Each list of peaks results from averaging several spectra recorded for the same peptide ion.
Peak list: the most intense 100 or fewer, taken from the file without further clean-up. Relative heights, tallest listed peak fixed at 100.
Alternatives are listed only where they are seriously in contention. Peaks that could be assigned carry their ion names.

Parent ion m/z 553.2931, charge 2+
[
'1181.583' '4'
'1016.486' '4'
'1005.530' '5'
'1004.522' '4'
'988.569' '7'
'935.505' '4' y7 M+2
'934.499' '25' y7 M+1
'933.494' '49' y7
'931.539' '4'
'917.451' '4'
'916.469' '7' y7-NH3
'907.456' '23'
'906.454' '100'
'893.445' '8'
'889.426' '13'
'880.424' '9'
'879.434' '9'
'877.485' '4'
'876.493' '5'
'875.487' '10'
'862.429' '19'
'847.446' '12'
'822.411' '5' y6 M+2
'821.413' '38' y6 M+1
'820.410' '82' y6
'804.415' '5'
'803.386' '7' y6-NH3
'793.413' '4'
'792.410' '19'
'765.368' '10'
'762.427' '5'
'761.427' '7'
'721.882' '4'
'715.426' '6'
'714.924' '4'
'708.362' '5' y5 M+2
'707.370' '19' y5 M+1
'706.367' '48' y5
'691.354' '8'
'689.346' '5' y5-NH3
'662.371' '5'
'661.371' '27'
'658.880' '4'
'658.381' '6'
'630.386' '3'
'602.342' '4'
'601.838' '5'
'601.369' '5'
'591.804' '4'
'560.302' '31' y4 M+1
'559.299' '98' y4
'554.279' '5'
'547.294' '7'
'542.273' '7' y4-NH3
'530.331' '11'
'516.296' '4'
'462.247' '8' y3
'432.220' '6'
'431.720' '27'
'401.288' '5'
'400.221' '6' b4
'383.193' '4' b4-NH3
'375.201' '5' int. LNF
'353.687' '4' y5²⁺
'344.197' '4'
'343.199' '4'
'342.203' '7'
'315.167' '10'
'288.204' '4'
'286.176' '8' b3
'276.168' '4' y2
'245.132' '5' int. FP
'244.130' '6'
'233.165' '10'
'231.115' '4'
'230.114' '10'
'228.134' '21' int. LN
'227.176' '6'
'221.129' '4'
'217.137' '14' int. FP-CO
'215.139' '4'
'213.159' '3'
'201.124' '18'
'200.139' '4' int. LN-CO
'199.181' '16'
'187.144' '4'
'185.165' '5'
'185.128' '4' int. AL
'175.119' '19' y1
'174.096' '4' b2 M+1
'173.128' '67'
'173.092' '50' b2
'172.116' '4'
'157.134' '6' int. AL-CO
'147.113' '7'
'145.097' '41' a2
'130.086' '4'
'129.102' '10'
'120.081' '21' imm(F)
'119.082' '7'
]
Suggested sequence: TALNFPWTR
Confidence: 99%
Runners-up: n/a
Calculated mass: 1104.5716 Da; Matched intensity: 50%; Cleavages seen: 7 of 8; Organism: Escherichia coli

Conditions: The sample was sourced from Escherichia coli. Method used for fragmentation: HCD.